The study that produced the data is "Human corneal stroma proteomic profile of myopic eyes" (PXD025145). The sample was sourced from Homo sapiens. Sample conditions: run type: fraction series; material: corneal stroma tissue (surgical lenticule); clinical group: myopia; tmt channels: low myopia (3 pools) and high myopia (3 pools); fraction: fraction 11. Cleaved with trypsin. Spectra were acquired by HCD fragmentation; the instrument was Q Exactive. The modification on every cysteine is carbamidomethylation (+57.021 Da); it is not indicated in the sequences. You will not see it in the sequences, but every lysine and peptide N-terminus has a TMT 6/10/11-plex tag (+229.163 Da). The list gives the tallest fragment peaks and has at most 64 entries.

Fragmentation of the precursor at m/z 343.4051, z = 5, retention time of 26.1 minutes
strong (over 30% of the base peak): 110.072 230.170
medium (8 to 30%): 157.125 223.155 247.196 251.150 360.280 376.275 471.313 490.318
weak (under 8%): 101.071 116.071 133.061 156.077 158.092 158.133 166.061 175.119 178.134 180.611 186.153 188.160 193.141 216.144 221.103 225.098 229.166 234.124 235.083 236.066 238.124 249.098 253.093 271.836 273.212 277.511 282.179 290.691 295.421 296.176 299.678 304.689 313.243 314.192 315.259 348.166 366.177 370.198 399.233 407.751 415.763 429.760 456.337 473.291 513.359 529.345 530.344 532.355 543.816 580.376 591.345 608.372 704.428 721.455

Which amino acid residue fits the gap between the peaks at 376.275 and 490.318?
A residue mass of 114.043, that of asparagine (N), matches the observed gap of 114.043.

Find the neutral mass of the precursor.
A neutral mass of 1711.989 Da follows from (m/z − 1.00728) × 5.

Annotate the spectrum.
| m/z | ion |
|---|---|
| 376.275 | y1 |
| 490.318 | y2 |
| 314.192 | y3++ |
| 471.313 | b2 |
| 608.372 | b3 |
| 304.689 | b3++ |
| 721.455 | b4 |
| 429.760 | b5++ |
| 543.816 | b7++ |
| 473.291 | y2-NH3 |
| 591.345 | b3-NH3 |
| 296.176 | b3-NH3++ |
| 704.428 | b4-NH3 |
| 315.259 | a1 |
| 580.376 | a3 |
| 223.155 | internal HL-CO |
| 225.098 | internal DH-CO |
| 251.150 | internal HL |
| 253.093 | internal DH |
| 366.177 | internal HLD |
| 101.071 | Q immonium |
| 110.072 | H immonium |
| 230.170 | tag ion |

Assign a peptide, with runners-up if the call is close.
LQHLHLDHNK (99%)

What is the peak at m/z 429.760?
The peak at m/z 429.760 is assigned to b5++, which represents the first 5 residues (LQHLH), charge 2+.